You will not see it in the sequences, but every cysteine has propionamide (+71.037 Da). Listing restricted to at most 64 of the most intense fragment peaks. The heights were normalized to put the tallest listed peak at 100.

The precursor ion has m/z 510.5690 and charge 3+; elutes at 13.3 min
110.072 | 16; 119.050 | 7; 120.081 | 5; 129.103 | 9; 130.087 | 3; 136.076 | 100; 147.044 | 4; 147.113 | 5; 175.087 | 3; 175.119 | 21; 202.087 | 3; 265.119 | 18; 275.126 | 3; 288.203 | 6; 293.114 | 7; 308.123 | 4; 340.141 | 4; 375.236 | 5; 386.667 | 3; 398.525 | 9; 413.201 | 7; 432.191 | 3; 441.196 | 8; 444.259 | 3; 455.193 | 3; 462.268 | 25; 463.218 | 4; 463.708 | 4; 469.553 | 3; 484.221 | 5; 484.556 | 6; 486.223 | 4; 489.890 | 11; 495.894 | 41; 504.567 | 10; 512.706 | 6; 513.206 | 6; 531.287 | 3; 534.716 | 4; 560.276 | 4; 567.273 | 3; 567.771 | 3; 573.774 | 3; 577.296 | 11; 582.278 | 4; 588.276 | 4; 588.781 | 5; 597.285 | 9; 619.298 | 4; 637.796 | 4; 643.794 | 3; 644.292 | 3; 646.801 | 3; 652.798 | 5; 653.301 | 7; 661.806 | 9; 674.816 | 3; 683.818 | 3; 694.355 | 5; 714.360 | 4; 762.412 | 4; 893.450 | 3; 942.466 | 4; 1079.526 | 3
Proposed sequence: YEASILTHDSSIR with a calcium ion in place of two protons (+37.947 Da) (unlocalised)
Assignment confidence: 0.90
From protein: Fibrinogen gamma chain (FGG, P02679)
Location: 122-134
Species: Homo sapiens
Peaks accounted for:
imm(H)	110.072
imm(Y)	136.076
y1	175.119
a2	265.119
y2	288.203
b2	293.114
y5^2	308.123
y3	375.236
y11^3	413.201
y4-H2O	444.259
y4	462.268
precursor-H2O^3	504.567
b9^2	534.716
y11^2	619.298
y12-H2O^2	674.816
y12^2	683.818
y9	1079.526

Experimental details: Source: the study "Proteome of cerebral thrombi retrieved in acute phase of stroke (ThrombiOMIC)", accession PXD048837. Origin (species): Homo sapiens. Recorded for this sample: material: cerebral thrombus; clinical group: acute ischemic stroke with large vessel occlusion; treatment: mechanical thrombectomy; extract: gel portion 130-40 kDa, in-gel tryptic digest. Digestion: trypsin. Peptides were fragmented with HCD and the spectra were recorded on Q Exactive.